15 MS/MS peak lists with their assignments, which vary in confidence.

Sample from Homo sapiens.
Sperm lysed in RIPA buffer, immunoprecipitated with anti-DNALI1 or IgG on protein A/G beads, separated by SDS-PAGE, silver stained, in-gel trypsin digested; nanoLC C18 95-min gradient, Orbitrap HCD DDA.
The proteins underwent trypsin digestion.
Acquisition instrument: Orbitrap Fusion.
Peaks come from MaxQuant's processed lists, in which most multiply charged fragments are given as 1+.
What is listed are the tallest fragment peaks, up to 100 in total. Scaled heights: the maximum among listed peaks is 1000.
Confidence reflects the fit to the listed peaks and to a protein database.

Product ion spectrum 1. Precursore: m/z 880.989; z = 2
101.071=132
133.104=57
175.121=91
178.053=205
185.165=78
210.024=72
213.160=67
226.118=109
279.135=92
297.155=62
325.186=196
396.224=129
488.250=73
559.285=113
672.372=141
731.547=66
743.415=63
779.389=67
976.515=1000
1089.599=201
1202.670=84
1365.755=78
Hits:
- APQVYILPPPAE[Dehydrated]QLSR (0.20)
- APQVYILPPPAEQLS[Dehydrated]R (0.15)
Positional isomers that this scan does not fully resolve.
Fragment matches (top candidate):
ion	m/z
y1	175.121
y9	976.515
y10	1089.599
y11	1202.670
y12	1365.755
b3	297.155
b4	396.224
b5	559.285
b6	672.372
int(PQ)	226.118
int(PQV)	325.186
int(PQVY)	488.250
imm(Q)	101.071

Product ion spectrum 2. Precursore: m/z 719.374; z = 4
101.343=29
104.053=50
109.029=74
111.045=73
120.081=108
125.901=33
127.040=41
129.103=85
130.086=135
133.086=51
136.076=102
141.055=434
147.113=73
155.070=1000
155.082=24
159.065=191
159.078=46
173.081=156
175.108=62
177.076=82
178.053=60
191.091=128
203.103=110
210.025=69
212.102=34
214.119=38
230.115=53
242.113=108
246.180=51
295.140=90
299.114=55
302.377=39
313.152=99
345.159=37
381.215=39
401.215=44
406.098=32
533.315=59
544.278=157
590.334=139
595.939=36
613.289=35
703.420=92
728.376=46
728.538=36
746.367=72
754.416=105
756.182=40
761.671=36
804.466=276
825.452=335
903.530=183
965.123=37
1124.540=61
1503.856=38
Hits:
- TTPPSVYPLAPGSAAQTNSMVTLGC[Propionamide]LVK (0.40)
Fragment matches:
ion	m/z
y1	147.113
y2	246.180
y4	533.315
y5	590.334
y6	703.420
y7	804.466
y8	903.530
b2	203.103
b7	746.367
y1-H2O	129.103
y1-NH3	130.086
b7-H2O	728.376
a2	175.108
int(SAA-H2O)	212.102
int(SAA)	230.115
int(PGS)	242.113
int(APGS)	313.152
int(LGC[Propionamide])	345.159
int(PPSV)	381.215
int(PPSVY)	544.278
imm(M)	104.053
imm(Y)	136.076

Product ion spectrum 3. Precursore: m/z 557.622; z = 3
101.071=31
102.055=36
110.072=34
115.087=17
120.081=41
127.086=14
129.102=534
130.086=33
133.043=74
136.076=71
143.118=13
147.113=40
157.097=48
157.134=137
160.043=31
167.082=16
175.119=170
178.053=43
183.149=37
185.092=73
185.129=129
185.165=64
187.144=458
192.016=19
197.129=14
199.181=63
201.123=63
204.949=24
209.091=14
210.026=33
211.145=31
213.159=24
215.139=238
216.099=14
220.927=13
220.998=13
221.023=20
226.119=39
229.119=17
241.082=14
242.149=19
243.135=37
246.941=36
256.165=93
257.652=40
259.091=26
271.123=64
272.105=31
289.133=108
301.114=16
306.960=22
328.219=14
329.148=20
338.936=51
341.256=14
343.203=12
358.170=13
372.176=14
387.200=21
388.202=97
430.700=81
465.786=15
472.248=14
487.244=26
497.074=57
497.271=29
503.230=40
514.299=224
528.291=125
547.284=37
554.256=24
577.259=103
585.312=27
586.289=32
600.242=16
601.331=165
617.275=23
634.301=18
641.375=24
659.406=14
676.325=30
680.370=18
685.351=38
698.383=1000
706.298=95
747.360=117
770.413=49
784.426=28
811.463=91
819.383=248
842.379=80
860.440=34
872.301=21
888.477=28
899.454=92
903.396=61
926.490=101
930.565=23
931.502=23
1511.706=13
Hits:
- C[Carbamidomethyl]KVN[Deamidated]NKDLPSPIER (0.65)
- C[Carbamidomethyl]KVNN[Deamidated]KDLPSPIER (0.35)
Positional isomers that this scan does not fully resolve.
Fragment matches (top candidate):
ion	m/z
y1	175.119
y4	514.299
y4++	257.652
y5	601.331
y6	698.383
y7	811.463
y8	926.490
b2	289.133
b3	388.202
b4	503.230
b5	617.275
b7++	430.700
b8++	487.244
y4-NH3	497.271
y6-H2O	680.370
b2-H2O	271.123
b2-NH3	272.105
b5-NH3	600.242
b7-H2O	842.379
a1	133.043
int(VN[Deamidated]N)	329.148
int(N[Deamidated]NK)	358.170
imm(E)	102.055

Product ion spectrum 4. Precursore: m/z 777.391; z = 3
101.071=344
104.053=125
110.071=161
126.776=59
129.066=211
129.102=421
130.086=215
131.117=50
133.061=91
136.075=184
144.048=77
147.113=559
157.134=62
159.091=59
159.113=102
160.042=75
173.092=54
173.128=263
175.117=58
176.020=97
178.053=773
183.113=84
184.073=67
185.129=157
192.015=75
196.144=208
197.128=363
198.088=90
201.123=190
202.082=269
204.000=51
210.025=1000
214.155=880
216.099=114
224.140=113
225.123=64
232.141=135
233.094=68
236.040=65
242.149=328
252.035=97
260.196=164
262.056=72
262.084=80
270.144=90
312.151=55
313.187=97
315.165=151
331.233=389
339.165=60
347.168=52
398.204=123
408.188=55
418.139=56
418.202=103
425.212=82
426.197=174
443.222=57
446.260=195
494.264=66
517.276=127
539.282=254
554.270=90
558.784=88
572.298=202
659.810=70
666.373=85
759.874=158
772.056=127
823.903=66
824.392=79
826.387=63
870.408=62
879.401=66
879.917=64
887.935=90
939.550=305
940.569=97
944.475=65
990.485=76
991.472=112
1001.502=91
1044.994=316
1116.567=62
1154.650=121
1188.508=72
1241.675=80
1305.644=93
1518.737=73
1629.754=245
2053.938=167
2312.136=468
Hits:
- QISNLQQSISDAEQRGEN[Deamidated]ALK (0.98)
Species: Homo sapiens
Fragment matches:
ion	m/z
y1	147.113
y2	260.196
y3	331.233
y4	446.260
y10	1116.567
y10++	558.784
y12++	659.810
y14	1518.737
y14++	759.874
y15++	823.903
y16++	887.935
y17++	944.475
y18++	1001.502
b2	242.149
b4	443.222
y1-H2O	129.102
y1-NH3	130.086
y15-NH3	1629.754
b2-H2O	224.140
b2-NH3	225.123
b3-NH3	312.151
b4-H2O	425.212
b4-NH3	426.197
b5-NH3	539.282
b18-H2O++	991.472
b19-NH3	2053.938
a1	101.071
a2	214.155
int(ISN)	315.165

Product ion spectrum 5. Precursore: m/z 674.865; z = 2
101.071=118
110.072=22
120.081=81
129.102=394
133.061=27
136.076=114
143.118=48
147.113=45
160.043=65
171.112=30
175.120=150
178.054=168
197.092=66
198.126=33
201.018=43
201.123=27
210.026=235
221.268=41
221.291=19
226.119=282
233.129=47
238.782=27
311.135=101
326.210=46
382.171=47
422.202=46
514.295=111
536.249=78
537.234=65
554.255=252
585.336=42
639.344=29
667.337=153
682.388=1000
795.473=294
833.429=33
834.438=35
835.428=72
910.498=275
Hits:
- VN[Ammonia-loss]NKDLPAPIER (0.65)
- VNN[Ammonia-loss]KDLPAPIER (0.10)
Positional isomers that this scan does not fully resolve.
Fragment matches (top candidate):
ion	m/z
y1	175.120
y4	514.295
y5	585.336
y6	682.388
y7	795.473
y8	910.498
b2	197.092
b3	311.135
b5	554.255
b6	667.337
b8	835.428
b4-NH3	422.202
b5-H2O	536.249
b5-NH3	537.234
a6	639.344

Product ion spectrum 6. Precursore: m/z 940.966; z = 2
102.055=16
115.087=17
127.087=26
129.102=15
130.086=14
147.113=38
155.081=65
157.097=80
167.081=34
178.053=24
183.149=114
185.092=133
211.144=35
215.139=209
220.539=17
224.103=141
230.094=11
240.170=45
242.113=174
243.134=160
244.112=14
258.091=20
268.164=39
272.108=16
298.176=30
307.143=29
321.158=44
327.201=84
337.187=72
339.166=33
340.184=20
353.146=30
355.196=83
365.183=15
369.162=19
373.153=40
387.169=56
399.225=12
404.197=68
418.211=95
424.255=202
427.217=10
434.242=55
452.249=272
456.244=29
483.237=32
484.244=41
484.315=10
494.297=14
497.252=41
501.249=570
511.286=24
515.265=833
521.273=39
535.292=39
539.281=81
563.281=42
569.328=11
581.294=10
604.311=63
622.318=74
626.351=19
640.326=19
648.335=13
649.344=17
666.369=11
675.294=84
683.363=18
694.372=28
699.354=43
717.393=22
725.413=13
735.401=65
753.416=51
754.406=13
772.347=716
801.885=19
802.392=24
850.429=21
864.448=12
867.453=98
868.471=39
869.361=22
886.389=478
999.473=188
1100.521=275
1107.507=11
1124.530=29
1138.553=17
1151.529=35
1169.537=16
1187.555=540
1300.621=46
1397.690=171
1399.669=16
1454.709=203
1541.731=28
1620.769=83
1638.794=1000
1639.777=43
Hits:
- LEPSGPISTINPC[Propionamide]PPC[Carbamidomethyl]K (0.90)
Fragment matches:
ion	m/z
y1	147.113
y2	307.143
y3	404.197
y4	501.249
y5	675.294
y6	772.347
y7	886.389
y8	999.473
y9	1100.521
y10	1187.555
y12	1397.690
y12++	699.354
y13	1454.709
y14	1541.731
y15	1638.794
b2	243.134
b3	340.184
b4	427.217
b5	484.244
b6	581.294
b7	694.372
y1-H2O	129.102
y1-NH3	130.086
y3-NH3	387.169
y4-H2O	483.237
y7-NH3	869.361
y10-H2O	1169.537
y15-H2O	1620.769
b6-H2O	563.281
b9-H2O	864.448
a2	215.139
a4	399.225
a5	456.244
int(GP-CO)	127.087
int(GP)	155.081
int(PS-CO)	157.097
int(PS-H2O)	167.081
int(PI-CO)	183.149
int(PS)	185.092
int(PI)	211.144
int(PSG-H2O)	224.103
int(PC[Carbamidomethyl]-CO)	230.094
int(PSG)	242.113
int(PC[Propionamide]-CO)	244.112
int(PC[Carbamidomethyl])	258.091
int(GPI)	268.164
int(PC[Propionamide])	272.108
int(PIS)	298.176
int(PSGP)	339.166
int(SGPI)	355.196
int(PSGPI)	452.249
int(PSGPIS)	539.281
int(PISTIN)	626.351
imm(E)	102.055

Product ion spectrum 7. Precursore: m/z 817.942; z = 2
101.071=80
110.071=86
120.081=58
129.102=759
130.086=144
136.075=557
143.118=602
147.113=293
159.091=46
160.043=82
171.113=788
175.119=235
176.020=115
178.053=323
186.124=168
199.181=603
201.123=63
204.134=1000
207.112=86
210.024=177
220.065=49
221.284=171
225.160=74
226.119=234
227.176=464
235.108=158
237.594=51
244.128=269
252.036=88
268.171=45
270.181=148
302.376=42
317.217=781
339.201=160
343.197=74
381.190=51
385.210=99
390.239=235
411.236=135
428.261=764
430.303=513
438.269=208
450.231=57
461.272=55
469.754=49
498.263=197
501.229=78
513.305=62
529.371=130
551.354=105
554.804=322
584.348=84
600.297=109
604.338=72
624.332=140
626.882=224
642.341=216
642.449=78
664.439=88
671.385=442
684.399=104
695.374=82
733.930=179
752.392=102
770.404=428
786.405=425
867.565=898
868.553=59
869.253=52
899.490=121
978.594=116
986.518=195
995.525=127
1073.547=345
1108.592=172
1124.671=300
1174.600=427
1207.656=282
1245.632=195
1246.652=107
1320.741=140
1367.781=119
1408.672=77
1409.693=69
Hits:
- LIYATSSLDSGVPK[Formyl]R (0.90)
Fragment matches:
ion	m/z
y1	175.119
y3	428.261
y5	584.348
y6	671.385
y7	786.405
y8	899.490
y9	986.518
y10	1073.547
y11	1174.600
y12	1245.632
y13	1408.672
b2	227.176
b3	390.239
b4	461.272
y3-NH3	411.236
y14-H2O++	752.392
a2	199.181
int(SGV-H2O)	226.119
int(SGV)	244.128
imm(Y)	136.075

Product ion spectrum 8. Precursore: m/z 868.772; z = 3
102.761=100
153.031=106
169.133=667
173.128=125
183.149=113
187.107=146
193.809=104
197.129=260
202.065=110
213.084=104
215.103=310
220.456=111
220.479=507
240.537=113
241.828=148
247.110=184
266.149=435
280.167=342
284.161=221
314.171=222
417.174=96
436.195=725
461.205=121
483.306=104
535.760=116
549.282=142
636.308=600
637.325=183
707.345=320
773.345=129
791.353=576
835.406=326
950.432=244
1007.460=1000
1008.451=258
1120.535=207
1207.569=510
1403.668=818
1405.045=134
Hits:
- DVVM[Oxidation]TQTPLSLPVSLGDQASISC[Carbamidomethyl]R[Methyl] (0.90)
Fragment matches:
ion	m/z
y3	436.195
y4	549.282
y5	636.308
y6	707.345
y7	835.406
y8	950.432
y9	1007.460
y10	1120.535
y11	1207.569
y13	1403.668
b2	215.103
b3	314.171
b4	461.205
b7	791.353
b7-H2O	773.345
a2	187.107
int(PV-CO)	169.133
int(PV)	197.129
int(VM[Oxidation])	247.110
int(PVS-H2O)	266.149
int(PVS)	284.161

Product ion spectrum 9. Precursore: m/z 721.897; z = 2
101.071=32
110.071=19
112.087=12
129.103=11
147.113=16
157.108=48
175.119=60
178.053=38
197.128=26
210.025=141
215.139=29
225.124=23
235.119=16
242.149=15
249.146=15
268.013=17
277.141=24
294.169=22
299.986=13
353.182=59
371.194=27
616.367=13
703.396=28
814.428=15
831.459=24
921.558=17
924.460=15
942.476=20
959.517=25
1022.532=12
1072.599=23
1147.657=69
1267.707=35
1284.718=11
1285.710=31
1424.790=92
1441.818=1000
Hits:
- E[Methyl]VQLQQSGAELVK (0.40)
Fragment matches:
ion	m/z
y1	147.113
y6	616.367
y7	703.396
y8	831.459
y9	959.517
y10	1072.599
b3	371.194
y1-H2O	129.103
y8-NH3	814.428
b2-H2O	225.124
b3-H2O	353.182
a2	215.139
imm(Q)	101.071

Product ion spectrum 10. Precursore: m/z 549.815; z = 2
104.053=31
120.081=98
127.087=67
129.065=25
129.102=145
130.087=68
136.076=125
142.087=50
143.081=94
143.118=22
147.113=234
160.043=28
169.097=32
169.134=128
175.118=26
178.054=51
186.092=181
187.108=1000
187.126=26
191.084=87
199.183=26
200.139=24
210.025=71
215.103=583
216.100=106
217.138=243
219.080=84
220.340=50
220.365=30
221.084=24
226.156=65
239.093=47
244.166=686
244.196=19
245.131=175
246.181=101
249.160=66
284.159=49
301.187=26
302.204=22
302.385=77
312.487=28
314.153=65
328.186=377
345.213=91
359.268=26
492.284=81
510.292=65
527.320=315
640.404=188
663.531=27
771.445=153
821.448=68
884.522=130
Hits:
- DVLMIS[Dehydrated]LTPK (0.85)
Fragment matches:
ion	m/z
y1	147.113
y2	244.166
y3	345.213
y5	527.320
y6	640.404
y7	771.445
y8	884.522
b2	215.103
b3	328.186
y1-H2O	129.102
y1-NH3	130.087
y2-H2O	226.156
y5-NH3	510.292
a2	187.108
int(LM-CO)	217.138
int(LM)	245.131
int(S[Dehydrated]LT)	284.159
int(MIS[Dehydrated])	314.153
imm(M)	104.053

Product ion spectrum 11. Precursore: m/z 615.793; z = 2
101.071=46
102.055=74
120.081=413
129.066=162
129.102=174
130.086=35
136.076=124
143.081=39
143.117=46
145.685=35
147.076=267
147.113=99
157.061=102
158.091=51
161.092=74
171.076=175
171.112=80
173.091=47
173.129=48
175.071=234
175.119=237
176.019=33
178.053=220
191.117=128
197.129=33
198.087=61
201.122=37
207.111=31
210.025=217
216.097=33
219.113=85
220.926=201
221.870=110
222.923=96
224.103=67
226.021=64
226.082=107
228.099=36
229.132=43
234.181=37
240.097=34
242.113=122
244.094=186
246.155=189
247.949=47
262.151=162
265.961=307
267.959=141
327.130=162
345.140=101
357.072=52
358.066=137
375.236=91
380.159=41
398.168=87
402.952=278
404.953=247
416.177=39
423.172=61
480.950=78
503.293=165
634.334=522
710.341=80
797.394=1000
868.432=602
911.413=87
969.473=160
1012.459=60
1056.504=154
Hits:
- SSSTAYMQLRS (0.99)
Fragment matches:
ion	m/z
y2	262.151
y3	375.236
y4	503.293
y5	634.334
y6	797.394
y7	868.432
y8	969.473
y9	1056.504
b2	175.071
b2-H2O	157.061
b3-H2O	244.094
b4-H2O	345.140
b5-H2O	416.177
a2	147.076
int(TA)	173.091
imm(Q)	101.071
imm(Y)	136.076

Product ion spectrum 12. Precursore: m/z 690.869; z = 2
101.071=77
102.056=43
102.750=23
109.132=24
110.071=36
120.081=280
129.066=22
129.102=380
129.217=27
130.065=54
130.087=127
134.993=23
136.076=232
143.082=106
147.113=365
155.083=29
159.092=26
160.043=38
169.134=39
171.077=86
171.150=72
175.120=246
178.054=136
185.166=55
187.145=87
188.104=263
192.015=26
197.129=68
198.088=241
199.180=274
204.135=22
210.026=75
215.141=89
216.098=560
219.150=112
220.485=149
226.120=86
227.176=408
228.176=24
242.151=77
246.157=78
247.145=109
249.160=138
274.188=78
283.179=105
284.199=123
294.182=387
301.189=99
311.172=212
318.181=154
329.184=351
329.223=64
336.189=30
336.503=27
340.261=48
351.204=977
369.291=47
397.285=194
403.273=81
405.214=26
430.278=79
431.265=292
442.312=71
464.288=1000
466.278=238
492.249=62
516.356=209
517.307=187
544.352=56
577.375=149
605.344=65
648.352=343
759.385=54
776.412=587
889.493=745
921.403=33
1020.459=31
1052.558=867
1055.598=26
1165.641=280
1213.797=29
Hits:
- NTLYLQMSK[Formyl]VR (0.90)
Fragment matches:
ion	m/z
y1	175.120
y2	274.188
y3	430.278
y4	517.307
y5	648.352
y6	776.412
y7	889.493
y8	1052.558
y9	1165.641
b2	216.098
b3	329.184
b4	492.249
y6-NH3	759.385
b2-H2O	198.088
b3-H2O	311.172
a2	188.104
a3	301.189
int(YLQ)	405.214
imm(Q)	101.071
imm(Y)	136.076

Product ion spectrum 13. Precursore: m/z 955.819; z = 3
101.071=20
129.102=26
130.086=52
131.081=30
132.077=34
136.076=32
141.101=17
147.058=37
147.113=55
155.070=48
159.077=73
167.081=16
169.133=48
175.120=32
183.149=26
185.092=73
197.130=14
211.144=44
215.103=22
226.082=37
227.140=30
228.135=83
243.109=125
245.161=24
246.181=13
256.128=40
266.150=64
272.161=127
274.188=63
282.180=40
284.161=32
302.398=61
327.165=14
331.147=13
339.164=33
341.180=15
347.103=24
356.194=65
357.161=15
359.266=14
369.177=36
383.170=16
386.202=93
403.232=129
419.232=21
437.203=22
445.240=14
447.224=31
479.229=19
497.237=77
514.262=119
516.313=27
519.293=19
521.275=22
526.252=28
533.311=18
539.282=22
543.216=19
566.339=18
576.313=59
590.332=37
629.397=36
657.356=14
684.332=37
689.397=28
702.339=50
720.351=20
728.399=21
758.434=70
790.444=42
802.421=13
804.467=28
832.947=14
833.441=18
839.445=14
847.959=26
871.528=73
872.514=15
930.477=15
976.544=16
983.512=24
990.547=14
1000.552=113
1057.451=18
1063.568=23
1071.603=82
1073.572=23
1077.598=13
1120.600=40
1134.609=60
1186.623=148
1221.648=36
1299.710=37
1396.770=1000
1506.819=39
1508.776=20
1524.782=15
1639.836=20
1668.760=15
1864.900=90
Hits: no peptide assigned

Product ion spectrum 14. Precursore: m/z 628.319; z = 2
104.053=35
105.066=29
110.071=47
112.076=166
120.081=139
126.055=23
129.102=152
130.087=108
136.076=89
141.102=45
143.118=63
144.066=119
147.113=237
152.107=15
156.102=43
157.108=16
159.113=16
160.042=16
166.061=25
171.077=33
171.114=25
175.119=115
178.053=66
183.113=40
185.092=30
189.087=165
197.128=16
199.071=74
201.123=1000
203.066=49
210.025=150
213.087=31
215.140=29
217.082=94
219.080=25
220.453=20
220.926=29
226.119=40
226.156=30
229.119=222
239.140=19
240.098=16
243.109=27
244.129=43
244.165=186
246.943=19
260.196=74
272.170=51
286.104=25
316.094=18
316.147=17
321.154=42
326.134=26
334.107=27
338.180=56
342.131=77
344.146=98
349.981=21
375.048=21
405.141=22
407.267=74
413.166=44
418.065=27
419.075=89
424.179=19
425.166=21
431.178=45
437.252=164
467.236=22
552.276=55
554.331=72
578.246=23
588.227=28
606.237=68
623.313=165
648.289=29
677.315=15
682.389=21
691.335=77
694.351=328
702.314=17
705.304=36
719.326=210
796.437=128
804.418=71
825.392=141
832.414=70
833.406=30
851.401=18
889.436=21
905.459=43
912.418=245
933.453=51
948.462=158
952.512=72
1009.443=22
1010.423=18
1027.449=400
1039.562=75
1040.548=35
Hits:
- DTSK[Formyl]NQFFLK (0.90)
Fragment matches:
ion	m/z
y1	147.113
y2	260.196
y3	407.267
y4	554.331
y5	682.389
y6	796.437
y7	952.512
y8	1039.562
b2	217.082
b6	702.314
y1-H2O	129.102
y1-NH3	130.087
b2-H2O	199.071
b3-H2O	286.104
a2	189.087
imm(F)	120.081

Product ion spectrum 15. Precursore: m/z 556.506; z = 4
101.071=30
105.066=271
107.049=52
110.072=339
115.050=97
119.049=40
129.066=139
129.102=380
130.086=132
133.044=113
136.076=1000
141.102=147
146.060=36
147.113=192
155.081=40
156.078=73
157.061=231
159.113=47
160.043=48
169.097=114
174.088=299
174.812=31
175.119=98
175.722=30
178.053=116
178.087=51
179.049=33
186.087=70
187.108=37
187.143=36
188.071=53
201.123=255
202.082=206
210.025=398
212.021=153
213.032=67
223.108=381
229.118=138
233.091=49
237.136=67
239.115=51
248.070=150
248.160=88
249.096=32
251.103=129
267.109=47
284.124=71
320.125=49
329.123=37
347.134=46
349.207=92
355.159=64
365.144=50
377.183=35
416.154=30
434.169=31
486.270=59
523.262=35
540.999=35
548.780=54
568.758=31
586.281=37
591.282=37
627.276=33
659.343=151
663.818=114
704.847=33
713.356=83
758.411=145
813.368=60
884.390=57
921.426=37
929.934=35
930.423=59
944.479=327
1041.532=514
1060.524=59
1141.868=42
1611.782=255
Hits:
- NSYSC[Carbamidomethyl]SVVHEGLHNH[Oxidation]HTTK (0.55)
- NSYSC[Carbamidomethyl]SVVHEGLH[Oxidation]NHHTTK (0.10)
Positional isomers that this scan does not fully resolve.
Fragment matches (top candidate):
ion	m/z
y1	147.113
y2	248.160
y3	349.207
y4	486.270
y6++	377.183
y9	1060.524
y11++	663.818
y12++	713.356
y14	1611.782
y15+++	591.282
y16++	929.934
b2	202.082
b3	365.144
y1-H2O	129.102
y1-NH3	130.086
y10-H2O++	586.281
y12-NH3++	704.847
y16-NH3++	921.426
b3-H2O	347.134
b4-H2O	434.169
a2	174.088
imm(H)	110.072
imm(C(cam))	133.044
imm(Y)	136.076